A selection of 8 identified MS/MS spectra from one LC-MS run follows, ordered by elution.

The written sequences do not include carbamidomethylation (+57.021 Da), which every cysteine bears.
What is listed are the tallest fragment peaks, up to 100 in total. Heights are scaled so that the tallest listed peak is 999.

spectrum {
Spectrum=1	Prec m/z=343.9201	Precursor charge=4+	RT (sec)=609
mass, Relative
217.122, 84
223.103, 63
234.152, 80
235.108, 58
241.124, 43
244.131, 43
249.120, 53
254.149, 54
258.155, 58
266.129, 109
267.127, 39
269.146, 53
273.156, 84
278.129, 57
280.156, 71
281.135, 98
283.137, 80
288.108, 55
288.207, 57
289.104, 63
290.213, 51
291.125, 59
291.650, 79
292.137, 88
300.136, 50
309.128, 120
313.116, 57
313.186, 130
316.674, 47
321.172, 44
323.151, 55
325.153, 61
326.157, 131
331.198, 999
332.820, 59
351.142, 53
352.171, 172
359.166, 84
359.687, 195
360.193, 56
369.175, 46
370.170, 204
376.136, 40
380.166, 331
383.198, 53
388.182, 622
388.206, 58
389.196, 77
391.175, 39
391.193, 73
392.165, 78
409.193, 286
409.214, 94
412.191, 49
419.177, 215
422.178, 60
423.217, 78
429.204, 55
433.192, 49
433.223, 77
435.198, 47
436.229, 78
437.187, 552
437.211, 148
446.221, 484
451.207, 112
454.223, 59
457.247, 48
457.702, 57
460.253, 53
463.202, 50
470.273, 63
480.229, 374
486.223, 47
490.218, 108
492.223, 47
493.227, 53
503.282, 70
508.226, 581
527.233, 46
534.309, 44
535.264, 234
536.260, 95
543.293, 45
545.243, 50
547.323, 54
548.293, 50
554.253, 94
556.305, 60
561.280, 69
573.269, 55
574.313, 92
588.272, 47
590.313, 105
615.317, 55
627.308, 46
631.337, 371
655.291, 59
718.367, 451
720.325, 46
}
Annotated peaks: 217.122 (y2-NH3) | 235.108 (int. FS) | 266.129 (b3) | 273.156 (int. SGK) | 309.128 (int. HGGG) | 313.186 (y3-H2O) | 323.151 (b4) | 331.198 (y3) | 352.171 (a5) | 359.687 (y7 2+) | 380.166 (b5) | 388.182 (int. SGKD) | 391.175 (b10-H2O 2+) | 409.193 (a6) | 419.177 (b6-H2O) | 429.204 (y4-NH3) | 433.223 (y8 2+) | 437.187 (b6) | 446.221 (y4) | 480.229 (a7) | 490.218 (b7-H2O) | 508.226 (b7) | 556.305 (y5-H2O) | 574.313 (y5) | 631.337 (y6) | 655.291 (b8) | 718.367 (y7)
Shortlist:
* GAHGGGAFSGKDPSK - 99%
Neutral mass: 1371.651 Da

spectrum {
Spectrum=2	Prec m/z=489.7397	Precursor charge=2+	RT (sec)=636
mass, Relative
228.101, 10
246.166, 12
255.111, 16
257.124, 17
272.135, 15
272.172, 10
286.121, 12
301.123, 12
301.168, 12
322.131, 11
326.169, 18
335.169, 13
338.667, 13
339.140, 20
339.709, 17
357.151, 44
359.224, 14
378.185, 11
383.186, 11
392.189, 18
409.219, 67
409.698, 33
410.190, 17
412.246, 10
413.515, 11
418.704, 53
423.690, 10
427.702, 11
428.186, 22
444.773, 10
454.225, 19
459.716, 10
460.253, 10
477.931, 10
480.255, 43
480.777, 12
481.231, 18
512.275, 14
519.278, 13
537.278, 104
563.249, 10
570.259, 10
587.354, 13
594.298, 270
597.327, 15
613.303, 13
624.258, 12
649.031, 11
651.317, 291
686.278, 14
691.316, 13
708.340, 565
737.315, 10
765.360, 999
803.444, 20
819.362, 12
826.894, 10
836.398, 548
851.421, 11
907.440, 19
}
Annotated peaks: 257.124 (int. AAGG) | 326.169 (y7 2+) | 383.186 (y9 2+) | 392.189 (y3-NH3) | 409.219 (y3) | 410.190 (y10-NH3 2+) | 418.704 (y10 2+) | 454.225 (y11 2+) | 480.255 (y4) | 481.231 (parent-NH3 2+) | 537.278 (y5) | 570.259 (b9) | 594.298 (y6) | 651.317 (y7) | 691.316 (y8-NH3) | 708.340 (y8) | 765.360 (y9) | 819.362 (y10-NH3) | 836.398 (y10) | 907.440 (y11)
Shortlist:
* AAAGGGGGAYAR - 99%
Neutral mass: 977.465 Da

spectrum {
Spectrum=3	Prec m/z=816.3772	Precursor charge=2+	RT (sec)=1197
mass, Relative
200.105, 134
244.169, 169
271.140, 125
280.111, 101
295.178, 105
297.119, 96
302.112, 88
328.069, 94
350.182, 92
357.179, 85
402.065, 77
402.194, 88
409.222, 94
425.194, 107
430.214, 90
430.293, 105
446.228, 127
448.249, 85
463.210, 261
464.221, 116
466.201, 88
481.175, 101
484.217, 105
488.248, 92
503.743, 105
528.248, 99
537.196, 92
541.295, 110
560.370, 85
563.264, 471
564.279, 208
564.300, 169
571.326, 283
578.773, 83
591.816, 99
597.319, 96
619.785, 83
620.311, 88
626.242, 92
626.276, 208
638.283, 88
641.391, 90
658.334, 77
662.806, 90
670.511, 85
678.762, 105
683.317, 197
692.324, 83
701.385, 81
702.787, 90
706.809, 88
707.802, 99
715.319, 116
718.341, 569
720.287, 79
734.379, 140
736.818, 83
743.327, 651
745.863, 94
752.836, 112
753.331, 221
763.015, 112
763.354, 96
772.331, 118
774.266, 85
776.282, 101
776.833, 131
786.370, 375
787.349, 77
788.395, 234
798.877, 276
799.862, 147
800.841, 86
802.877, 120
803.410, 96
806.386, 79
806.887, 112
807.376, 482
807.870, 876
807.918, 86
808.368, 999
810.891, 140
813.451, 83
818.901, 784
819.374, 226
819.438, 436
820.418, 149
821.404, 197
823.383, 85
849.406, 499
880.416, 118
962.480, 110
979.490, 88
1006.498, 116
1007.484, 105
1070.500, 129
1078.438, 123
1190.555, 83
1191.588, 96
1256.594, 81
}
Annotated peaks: 448.249 (b4) | 463.210 (y4) | 503.743 (b9 2+) | 563.264 (b5) | 619.785 (b11-H2O 2+) | 626.276 (y5) | 743.327 (b13 2+) | 807.376 (parent-H2O 2+) | 807.870 (parent-NH3 2+) | 808.368 (parent-NH3 2+ isotope) | 1006.498 (b9) | 1256.594 (b11)
Shortlist:
* HRGPDWSGIYSNDK - 90%
Neutral mass: 1630.740 Da

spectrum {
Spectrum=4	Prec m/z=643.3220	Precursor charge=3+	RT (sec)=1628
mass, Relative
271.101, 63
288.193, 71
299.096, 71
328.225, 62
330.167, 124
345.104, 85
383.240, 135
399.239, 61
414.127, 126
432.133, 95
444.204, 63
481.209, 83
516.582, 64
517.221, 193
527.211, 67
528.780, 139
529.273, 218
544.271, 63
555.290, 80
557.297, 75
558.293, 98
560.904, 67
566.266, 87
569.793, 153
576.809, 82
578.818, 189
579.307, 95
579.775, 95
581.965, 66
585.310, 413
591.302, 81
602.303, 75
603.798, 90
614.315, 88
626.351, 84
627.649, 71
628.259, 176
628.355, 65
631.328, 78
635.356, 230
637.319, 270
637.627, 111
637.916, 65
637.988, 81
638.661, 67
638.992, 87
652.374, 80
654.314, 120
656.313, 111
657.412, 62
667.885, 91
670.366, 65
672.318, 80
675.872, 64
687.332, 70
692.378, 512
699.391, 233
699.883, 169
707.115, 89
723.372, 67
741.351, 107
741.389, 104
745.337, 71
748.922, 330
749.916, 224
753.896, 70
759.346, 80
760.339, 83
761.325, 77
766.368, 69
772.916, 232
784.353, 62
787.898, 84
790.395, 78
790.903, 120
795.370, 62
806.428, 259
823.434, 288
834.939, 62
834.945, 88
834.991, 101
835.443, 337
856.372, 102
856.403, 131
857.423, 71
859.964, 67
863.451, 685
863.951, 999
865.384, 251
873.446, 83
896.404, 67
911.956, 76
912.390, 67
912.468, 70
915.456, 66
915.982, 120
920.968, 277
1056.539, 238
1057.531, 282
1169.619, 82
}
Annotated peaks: 299.096 (b4-H2O) | 328.225 (int. ITL) | 330.167 (int. DIT) | 345.104 (int. DGGD) | 383.240 (y3) | 414.127 (b5-H2O) | 432.133 (b5) | 527.211 (b6-H2O) | 528.780 (y9 2+) | 576.809 (y10-NH3 2+) | 585.310 (y10 2+) | 614.315 (y17 3+) | 626.351 (y5) | 628.259 (b7-H2O) | 637.319 (parent-H2O 3+) | 692.378 (y12 2+) | 723.372 (y6-H2O) | 741.351 (b8-H2O) | 741.389 (y6) | 748.922 (y13 2+) | 759.346 (b8) | 806.428 (y14 2+) | 834.945 (y15 2+) | 856.403 (y7) | 863.451 (y16 2+) | 863.951 (y16 2+ isotope) | 911.956 (y17-H2O 2+) | 912.468 (y17-NH3 2+) | 920.968 (y17 2+) | 1056.539 (y9) | 1169.619 (y10)
Shortlist:
* SDGGDITLISIDDDKHVK - 99%
Neutral mass: 1926.944 Da

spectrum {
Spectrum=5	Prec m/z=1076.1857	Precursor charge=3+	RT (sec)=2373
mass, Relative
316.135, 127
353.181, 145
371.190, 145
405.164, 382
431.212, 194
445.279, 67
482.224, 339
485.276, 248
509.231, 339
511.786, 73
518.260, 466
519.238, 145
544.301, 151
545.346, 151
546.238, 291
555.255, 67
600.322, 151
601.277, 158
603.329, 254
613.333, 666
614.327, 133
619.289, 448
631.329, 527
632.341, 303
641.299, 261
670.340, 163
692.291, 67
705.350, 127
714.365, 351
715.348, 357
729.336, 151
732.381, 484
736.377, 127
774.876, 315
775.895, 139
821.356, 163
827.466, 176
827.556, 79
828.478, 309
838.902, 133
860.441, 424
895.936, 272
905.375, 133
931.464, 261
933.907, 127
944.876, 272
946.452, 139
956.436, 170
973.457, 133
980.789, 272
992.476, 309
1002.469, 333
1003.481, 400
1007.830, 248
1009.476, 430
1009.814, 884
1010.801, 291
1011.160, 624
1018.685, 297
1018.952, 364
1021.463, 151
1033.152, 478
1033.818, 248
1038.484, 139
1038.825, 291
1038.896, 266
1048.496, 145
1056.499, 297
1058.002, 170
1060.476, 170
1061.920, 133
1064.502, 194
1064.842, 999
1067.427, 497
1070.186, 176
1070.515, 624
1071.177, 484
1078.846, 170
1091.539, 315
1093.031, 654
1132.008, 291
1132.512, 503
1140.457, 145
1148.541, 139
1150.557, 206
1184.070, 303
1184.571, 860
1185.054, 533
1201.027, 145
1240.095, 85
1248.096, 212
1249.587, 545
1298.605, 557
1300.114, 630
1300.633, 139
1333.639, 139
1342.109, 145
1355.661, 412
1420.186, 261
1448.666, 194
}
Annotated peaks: 371.190 (b4-H2O) | 445.279 (y4) | 603.329 (a6) | 631.329 (b6) | 705.350 (y12 2+) | 714.365 (b7-H2O) | 732.381 (b7) | 827.466 (y7) | 860.441 (b8) | 931.464 (b9) | 973.457 (b17 2+) | 1009.476 (y26 3+) | 1009.814 (y26 3+ isotope) | 1038.484 (y27 3+) | 1038.825 (y27 3+ isotope) | 1070.186 (parent-H2O 3+) | 1070.515 (parent-NH3 3+) | 1132.008 (b20 2+) | 1132.512 (b20 2+ isotope) | 1148.541 (y19 2+) | 1184.070 (y20 2+) | 1248.096 (y21 2+) | 1298.605 (y22 2+) | 1342.109 (b23 2+)
Shortlist:
* LSSTELTQADYQTIEHQMEGHPWVIANK - 90%
Neutral mass: 3225.535 Da

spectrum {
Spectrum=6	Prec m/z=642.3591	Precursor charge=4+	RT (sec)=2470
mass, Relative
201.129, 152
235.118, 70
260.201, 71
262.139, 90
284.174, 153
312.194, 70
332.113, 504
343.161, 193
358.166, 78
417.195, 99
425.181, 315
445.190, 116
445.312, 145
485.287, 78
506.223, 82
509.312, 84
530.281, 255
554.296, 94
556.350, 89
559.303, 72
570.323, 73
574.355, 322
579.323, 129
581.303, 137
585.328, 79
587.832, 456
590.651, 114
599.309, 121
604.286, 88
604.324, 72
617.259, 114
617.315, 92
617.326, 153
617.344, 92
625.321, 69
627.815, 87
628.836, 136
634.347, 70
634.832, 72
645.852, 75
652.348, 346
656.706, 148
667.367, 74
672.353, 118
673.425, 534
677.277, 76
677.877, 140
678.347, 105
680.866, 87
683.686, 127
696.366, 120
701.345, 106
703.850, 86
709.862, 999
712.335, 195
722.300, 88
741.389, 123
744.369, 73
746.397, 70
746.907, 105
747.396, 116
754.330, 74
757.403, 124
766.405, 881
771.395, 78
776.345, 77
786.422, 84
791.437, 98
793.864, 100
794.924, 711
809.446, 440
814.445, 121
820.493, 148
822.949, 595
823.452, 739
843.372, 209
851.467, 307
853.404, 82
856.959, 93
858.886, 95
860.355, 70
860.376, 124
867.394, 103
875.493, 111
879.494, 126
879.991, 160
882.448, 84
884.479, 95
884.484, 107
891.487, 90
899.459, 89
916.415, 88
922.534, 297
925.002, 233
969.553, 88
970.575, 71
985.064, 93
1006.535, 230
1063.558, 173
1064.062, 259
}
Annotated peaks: 284.174 (y2) | 579.323 (y10-NH3 2+) | 581.303 (b6-H2O) | 587.832 (y10 2+) | 599.309 (b6) | 652.348 (y11 2+) | 656.706 (y17 3+) | 678.347 (b7-H2O) | 696.366 (b7) | 701.345 (y12-NH3 2+) | 709.862 (y12 2+) | 757.403 (y13-H2O 2+) | 766.405 (y13 2+) | 791.437 (b8-H2O) | 809.446 (b8) | 814.445 (y14-NH3 2+) | 822.949 (y14 2+) | 823.452 (y14 2+ isotope) | 875.493 (y7) | 879.494 (y15 2+) | 879.991 (y15 2+ isotope) | 922.534 (b9)
Shortlist:
* ALAQNTPLIILDEPTTHLDLLHK - 90%
Neutral mass: 2565.407 Da
Probable second peptide in the scan: SEDINYFIPHVSSNFFVEGLKK [z=4] - 445.190 (b4) | 445.312 (y4) | 574.355 (y5) | 673.425 (y6) | 722.300 (b6) | 820.493 (y7)

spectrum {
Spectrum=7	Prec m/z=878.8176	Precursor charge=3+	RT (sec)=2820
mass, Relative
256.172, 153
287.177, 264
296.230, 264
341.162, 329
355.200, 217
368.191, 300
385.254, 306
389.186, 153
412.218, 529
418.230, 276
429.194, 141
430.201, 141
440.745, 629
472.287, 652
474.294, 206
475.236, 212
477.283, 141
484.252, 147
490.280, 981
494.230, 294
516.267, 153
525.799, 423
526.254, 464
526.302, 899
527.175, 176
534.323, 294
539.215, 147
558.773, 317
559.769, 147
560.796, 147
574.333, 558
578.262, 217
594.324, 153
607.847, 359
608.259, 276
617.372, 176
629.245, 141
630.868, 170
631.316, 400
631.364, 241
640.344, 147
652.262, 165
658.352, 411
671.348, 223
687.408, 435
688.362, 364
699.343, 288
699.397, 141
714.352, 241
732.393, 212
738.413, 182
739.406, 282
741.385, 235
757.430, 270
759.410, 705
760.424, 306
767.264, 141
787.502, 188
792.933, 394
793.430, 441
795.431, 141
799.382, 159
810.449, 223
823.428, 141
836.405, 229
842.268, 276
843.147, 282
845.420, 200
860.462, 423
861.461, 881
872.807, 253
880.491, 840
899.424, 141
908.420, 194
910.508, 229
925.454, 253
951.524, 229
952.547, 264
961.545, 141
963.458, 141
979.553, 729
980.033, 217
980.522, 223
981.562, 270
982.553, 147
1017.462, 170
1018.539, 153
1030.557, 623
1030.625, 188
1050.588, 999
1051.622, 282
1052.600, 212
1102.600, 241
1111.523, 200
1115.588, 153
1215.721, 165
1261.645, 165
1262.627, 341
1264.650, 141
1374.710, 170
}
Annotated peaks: 385.254 (y3) | 412.218 (int. PSNL) | 472.287 (y4) | 484.252 (int. WSPL) | 631.316 (y11 2+) | 640.344 (y5-H2O) | 738.413 (b7) | 759.410 (y6) | 792.933 (y14 2+) | 793.430 (y14 2+ isotope) | 860.462 (y7) | 872.807 (parent-H2O 3+) | 880.491 (b9) | 961.545 (b10-H2O) | 979.553 (b10) | 1030.557 (y9) | 1050.588 (b11) | 1261.645 (y11) | 1374.710 (y12)
Shortlist:
* VPSNLNLAAVAPLLCAGITTWSPLR - 85%
Neutral mass: 2633.431 Da

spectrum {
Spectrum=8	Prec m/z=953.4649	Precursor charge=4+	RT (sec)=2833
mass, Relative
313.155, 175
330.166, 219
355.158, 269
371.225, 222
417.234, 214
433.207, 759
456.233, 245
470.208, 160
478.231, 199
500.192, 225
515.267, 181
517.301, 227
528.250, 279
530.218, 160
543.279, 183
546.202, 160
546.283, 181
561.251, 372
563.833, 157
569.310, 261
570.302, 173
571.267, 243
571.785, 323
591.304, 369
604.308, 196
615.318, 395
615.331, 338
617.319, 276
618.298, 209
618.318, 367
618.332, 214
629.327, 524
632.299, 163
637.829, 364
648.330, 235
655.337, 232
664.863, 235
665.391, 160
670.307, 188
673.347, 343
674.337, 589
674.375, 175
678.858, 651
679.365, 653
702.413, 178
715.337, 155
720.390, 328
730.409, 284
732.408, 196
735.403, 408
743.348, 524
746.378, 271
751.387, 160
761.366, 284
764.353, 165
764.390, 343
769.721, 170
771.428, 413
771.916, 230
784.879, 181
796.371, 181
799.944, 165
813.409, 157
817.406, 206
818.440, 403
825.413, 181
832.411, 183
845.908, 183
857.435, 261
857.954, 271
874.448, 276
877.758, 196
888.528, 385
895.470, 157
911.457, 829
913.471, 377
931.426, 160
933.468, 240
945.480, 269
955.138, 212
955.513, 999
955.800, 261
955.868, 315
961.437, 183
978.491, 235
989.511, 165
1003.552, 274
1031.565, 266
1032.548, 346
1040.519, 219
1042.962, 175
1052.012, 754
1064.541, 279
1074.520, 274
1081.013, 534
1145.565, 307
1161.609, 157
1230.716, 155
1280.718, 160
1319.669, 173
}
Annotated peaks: 433.207 (y4) | 456.233 (y8 2+) | 546.283 (y5) | 561.251 (b6) | 617.319 (y6) | 674.337 (b7) | 743.348 (b8-H2O) | 746.378 (y7-H2O) | 761.366 (b8) | 764.390 (y7) | 796.371 (y14 2+) | 845.908 (y15 2+) | 874.448 (b9) | 911.457 (y8) | 945.480 (b10) | 1052.012 (y19 2+) | 1074.520 (y9) | 1145.565 (y10)
Shortlist:
* ISSSDALSLAGTGVSGTFGPPAFVSETEAYFFALNDGK - 90%
Neutral mass: 3809.830 Da

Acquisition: Taxon: Flavobacterium sp. F52. The sample: strain: DSM2064 (UW101); material: whole cells; medium: minimal A medium with xyloglucan. The digest was prepared with trypsin. The data come from Orbitrap Fusion.